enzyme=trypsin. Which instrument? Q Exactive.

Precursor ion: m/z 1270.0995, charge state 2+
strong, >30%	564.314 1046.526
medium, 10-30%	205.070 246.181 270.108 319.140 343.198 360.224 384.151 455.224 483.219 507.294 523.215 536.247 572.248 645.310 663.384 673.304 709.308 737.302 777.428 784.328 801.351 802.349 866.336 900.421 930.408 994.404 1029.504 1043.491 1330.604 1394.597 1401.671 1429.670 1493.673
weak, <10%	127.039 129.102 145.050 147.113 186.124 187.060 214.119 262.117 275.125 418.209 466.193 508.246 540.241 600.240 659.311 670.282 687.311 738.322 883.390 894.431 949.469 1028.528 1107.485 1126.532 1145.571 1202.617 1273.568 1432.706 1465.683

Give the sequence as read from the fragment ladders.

The precursor m/z of 1270.0995 at charge 2+ translates to a neutral mass of 2538.184 Da.

From a start of water plus a proton (19.018), the y ions read from the C-terminal end:
y1 147.113: +128.095 = K
y2 246.181: +99.068 = V
y3 360.224: +114.043 = N
y4 507.294: +147.070 = F
y5 564.314: +57.020 = G
y6 663.384: +99.070 = V
y7 777.428: +114.044 = N
y9 949.469: +172.041 = a gap that could be D + G
y10 1046.526: +97.057 = P
y? 1202.617: +156.091 = a gap that could be R, or G + V
y? 1432.706: +230.089 = a gap that could be E + T, or M + V
Final y -> MH+: 1106.49 = a stretch that the mass alone does not identify

b ladder from the N-terminus, baseline proton = 1.007:
b? 600.240: +599.233 = a stretch that the mass alone does not identify
b? 737.302: +137.062 = H
b? 866.336: +129.034 = E
b? 994.404: +128.068 = Q
b? 1107.485: +113.081 = L/I
b? 1394.597: +287.112 = a gap that could be T + W
b? 1493.673: +99.076 = V

Joining the ladders at b 1394.597 and y 1202.617: 57.01 = G

These steps get as far as [gap 599.233]HEQL[gap 230.089]GVP[gap 172.041]NVGFNVK, leaving the gaps open. Mass does not tell L from I, so L stands for either.

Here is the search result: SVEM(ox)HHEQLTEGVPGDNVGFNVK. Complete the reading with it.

SVEM(ox)H accounts for the 599.233 gap (calc. 599.237).
TE accounts for the 230.089 gap (calc. 230.090).
GD accounts for the 172.041 gap (calc. 172.048).
The whole peptide comes to 2538.181 Da, against 2538.184 measured.

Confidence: 98%
Peak labels: y10 at 1046.526; y5 at 564.314; b13-CH4SO at 1429.670; y7 at 777.428; b7-CH4SO at 802.349; int. PGDNV at 483.219; int. PGDN at 384.151; y3 at 360.224; b8-CH4SO at 930.408; b13 at 1493.673; b12-CH4SO at 1330.604; b6-CH4SO at 673.304; b9-CH4SO at 1043.491; y10-NH3 at 1029.504; b6 at 737.302; int. GFN at 319.140; b7 at 866.336; y4 at 507.294; b8 at 994.404; a5 at 572.248; b12 at 1394.597; int. PGD at 270.108; a6 at 709.308; y3-NH3 at 343.198; b5-CH4SO at 536.247; y6 at 663.384; y2 at 246.181; b9 at 1107.485; int. NVGF at 418.209; b5 at 600.240; int. NV-CO at 186.124; y12 at 1202.617; y1 at 147.113; int. NV at 214.119; y1-H2O at 129.102; int. PGDNVG at 540.241; int. HH at 275.125; y14 at 1432.706; y9 at 949.469; int. FN at 262.117